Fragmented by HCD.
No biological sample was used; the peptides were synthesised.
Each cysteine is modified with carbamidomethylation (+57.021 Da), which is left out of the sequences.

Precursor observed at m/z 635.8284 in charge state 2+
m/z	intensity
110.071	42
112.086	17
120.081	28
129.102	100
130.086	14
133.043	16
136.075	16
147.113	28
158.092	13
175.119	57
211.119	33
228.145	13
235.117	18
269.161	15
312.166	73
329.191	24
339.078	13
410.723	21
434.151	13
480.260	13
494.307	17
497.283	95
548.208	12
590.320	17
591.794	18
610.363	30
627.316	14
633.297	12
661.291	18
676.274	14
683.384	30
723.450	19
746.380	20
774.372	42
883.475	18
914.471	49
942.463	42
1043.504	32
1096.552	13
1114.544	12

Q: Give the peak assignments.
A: 175.119 = y1 +R, 329.191 = y3 +PG, 497.283 = y5 +PA, 610.363 = y6 +L, 723.450 = y7 +L, 883.475 = y8 +C, 1043.504 = y9 +C, 228.145 = b2 +AR, 548.208 = b4 +CC, 661.291 = b5 +L, 774.372 = b6 +L, 942.463 = b8 +PA, 1096.552 = b10 +PG, 158.092 = y1-NH3, 312.166 = y3-NH3, 480.260 = y5-NH3, 591.794 = y10-NH3++, 211.119 = b2-NH3, 633.297 = a5, 746.380 = a6, 914.471 = a8, 627.316 = precursor-NH3++, 434.151 = int(CCL), 112.086 = imm. R-NH3, 133.043 = imm. C(cam)

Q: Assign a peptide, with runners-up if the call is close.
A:
#1 ARCCLLPAPGR | near certain

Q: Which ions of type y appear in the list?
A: y1, y3, y5, y6, y7, y8 and y9.

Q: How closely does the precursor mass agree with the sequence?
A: Calc. m/z 635.8290, error -0.9 ppm.

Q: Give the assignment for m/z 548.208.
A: m/z 548.208 is b4: the first 4 residues (ARCC), charge 1+.